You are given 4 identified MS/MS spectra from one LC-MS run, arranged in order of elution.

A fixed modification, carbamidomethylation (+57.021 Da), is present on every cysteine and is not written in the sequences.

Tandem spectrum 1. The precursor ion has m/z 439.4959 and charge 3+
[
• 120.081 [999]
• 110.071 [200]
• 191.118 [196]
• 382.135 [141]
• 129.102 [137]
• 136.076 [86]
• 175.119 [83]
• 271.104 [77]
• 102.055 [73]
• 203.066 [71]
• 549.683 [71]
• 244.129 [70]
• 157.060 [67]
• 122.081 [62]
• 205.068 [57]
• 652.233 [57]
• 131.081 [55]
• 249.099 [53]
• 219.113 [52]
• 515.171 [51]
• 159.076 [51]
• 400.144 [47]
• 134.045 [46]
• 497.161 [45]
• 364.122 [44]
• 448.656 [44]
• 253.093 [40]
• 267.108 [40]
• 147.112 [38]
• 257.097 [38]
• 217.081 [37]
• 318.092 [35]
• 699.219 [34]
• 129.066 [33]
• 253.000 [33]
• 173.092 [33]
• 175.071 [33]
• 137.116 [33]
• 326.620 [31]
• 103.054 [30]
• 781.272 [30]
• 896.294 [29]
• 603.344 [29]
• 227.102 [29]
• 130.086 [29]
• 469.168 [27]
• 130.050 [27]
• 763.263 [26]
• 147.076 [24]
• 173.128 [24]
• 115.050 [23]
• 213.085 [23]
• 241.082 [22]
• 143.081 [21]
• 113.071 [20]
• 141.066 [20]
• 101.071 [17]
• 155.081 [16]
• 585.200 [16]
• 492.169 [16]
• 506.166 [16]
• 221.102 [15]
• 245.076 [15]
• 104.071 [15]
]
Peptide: FASDDEHDEHD
ID confidence: 99%
Modifications: none
Molecular formula: C53H69N15O25
Calculated monoisotopic mass: 1315.4589 Da
Protein: Lupus La protein (SSB, P05455)
Species: Homo sapiens
Interpreted peaks: 134.045 y1, 271.104 y2, 400.144 y3, 515.171 y4, 652.233 y5, 326.620 y5^2, 781.272 y6, 896.294 y7, 448.656 y7^2, 506.166 y8^2, 549.683 y9^2, 585.200 y10^2, 219.113 b2, 253.093 y2-H2O, 382.135 y3-H2O, 497.161 y4-H2O, 763.263 y6-H2O, 191.118 a2, 131.081 int(AS-CO), 141.066 int(AS-H2O), 159.076 int(AS), 175.071 int(SD-CO), 203.066 int(SD), 217.081 int(DE-CO), 245.076 int(DE), 249.099 int(EH-H2O), 267.108 int(EH), 318.092 int(SDD), 102.055 immonium E, 110.071 immonium H, 120.081 immonium F

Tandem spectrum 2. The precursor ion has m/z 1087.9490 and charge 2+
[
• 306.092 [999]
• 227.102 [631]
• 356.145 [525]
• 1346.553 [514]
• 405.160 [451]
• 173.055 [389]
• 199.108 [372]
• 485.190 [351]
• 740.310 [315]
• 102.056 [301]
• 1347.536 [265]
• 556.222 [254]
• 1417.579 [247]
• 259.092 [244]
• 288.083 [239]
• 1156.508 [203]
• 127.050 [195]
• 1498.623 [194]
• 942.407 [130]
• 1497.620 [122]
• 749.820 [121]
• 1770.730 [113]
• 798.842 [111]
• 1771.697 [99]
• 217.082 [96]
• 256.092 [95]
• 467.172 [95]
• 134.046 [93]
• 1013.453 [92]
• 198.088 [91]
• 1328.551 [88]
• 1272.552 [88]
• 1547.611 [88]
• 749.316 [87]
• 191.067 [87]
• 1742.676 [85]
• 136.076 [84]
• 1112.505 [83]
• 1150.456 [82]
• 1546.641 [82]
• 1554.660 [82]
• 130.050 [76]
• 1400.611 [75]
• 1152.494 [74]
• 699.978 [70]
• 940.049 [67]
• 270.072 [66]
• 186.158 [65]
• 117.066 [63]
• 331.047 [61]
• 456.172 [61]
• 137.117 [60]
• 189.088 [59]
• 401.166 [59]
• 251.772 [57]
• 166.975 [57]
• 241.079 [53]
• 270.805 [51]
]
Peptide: GSEPEEEAPVREDESEVDGD
ID confidence: 90%
Modifications: none
Molecular formula: C86H131N23O43
Calculated monoisotopic mass: 2173.8771 Da
Protein: Phosphatidylinositol 5-phosphate 4-kinase type-2 gamma (PIP4K2C, Q8TBX8)
Species: Homo sapiens
Interpreted peaks: 134.046 y1, 191.067 y2, 306.092 y3, 405.160 y4, 1150.456 y10, 1346.553 y12, 1417.579 y13, 1546.641 y14, 1554.660 b14, 1770.730 b16, 173.055 y2-H2O, 288.083 y3-H2O, 1328.551 y12-H2O, 942.407 y17-H2O^2, 127.050 b2-H2O, 256.092 b3-H2O, 117.066 a2, 356.145 int(EPE), 401.166 int(EVDG), 485.190 int(EPEE), 556.222 int(PEEEA), 102.056 immonium E

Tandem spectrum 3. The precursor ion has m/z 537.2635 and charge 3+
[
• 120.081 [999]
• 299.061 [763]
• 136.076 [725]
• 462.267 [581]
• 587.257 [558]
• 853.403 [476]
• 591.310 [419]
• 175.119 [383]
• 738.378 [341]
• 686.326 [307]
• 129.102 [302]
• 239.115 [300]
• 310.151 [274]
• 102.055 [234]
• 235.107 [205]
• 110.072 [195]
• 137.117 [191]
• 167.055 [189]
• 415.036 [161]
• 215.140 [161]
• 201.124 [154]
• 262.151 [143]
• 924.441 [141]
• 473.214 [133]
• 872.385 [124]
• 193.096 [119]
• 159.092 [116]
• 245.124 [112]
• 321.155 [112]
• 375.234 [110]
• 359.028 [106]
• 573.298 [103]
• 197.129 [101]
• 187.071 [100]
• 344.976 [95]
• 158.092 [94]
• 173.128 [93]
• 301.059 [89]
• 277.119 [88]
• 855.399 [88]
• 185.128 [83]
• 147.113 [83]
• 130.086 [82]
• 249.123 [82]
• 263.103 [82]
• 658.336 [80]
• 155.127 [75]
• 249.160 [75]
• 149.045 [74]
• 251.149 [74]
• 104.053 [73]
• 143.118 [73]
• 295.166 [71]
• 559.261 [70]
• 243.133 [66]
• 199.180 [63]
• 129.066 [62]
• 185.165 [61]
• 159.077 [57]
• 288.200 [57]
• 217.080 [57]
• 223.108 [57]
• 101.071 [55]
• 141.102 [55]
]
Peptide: THAYNVADFESLSR
ID confidence: 99%
Modifications: none
Molecular formula: C70H104N20O24
Calculated monoisotopic mass: 1608.7532 Da
Protein: Collagen alpha-1(XII) chain (COL12A1, Q99715)
Species: Homo sapiens
Interpreted peaks: 175.119 y1, 262.151 y2, 375.234 y3, 462.267 y4, 591.310 y5, 738.378 y6, 853.403 y7, 924.441 y8, 239.115 b2, 310.151 b3, 473.214 b4, 587.257 b5, 686.326 b6, 872.385 b8, 158.092 y1-NH3, 245.124 y2-NH3, 573.298 y5-H2O, 559.261 a5, 159.077 int(AD-CO), 173.128 int(SL-CO), 187.071 int(AD), 201.124 int(SL), 217.080 int(ES), 235.107 int(AY), 249.123 int(FE-CO), 263.103 int(DF), 277.119 int(FE), 102.055 immonium E, 110.072 immonium H, 120.081 immonium F, 136.076 immonium Y

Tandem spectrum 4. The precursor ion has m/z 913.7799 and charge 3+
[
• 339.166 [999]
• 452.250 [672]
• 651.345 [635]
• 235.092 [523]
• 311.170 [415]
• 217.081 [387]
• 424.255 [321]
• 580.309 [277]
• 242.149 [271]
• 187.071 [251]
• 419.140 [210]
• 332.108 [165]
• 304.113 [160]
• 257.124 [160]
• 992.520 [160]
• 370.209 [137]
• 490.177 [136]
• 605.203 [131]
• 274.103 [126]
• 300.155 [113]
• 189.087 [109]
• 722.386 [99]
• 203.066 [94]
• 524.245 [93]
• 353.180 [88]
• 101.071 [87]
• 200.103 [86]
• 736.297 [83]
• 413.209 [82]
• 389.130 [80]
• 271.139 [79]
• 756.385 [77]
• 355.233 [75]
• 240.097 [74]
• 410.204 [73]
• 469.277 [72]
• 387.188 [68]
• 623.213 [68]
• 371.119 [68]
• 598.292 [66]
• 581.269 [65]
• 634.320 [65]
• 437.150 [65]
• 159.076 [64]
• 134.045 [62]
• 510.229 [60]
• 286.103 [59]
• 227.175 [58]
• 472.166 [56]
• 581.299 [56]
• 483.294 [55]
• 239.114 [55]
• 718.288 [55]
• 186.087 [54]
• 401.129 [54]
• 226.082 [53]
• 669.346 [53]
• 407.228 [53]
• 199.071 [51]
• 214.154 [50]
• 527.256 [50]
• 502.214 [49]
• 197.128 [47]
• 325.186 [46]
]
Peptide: (-17.03)-QNLLQAAGNVGQASGELLQQIGESDTD
ID confidence: 90%
Modifications: cyclisation to pyroglutamate on the N-terminus
Molecular formula: C113H183N33O46
Calculated monoisotopic mass: 2738.2995 Da
Protein: Talin-1 (TLN1, Q9Y490)
Species: Homo sapiens
Interpreted peaks: 134.045 y1, 235.092 y2, 437.150 y4, 623.213 y6, 736.297 y7, 226.082 b2, 339.166 b3, 452.250 b4, 580.309 b5, 651.345 b6, 722.386 b7, 992.520 b10, 217.081 y2-H2O, 332.108 y3-H2O, 419.140 y4-H2O, 605.203 y6-H2O, 718.288 y7-H2O, 634.320 b6-NH3, 311.170 a3, 424.255 a4, 159.076 int(AS), 186.087 int(GQ), 187.071 int(GE), 200.103 int(QA), 203.066 int(SD), 214.154 int(LQ-CO), 227.175 int(LL), 242.149 int(LQ), 257.124 int(QQ), 271.139 int(QAA), 274.103 int(SGE), 286.103 int(SDT-H2O), 300.155 int(GEL), 304.113 int(SDT), 355.233 int(LLQ), 370.209 int(LQQ), 387.188 int(SGEL), 389.130 int(GESD), 469.277 int(NLLQ), 483.294 int(LLQQ), 101.071 immonium Q

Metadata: Sample from Homo sapiens. The sample: material: breast tumour tissue (FFPE) spiked with super-SILAC mix. The fragmentation method was HCD.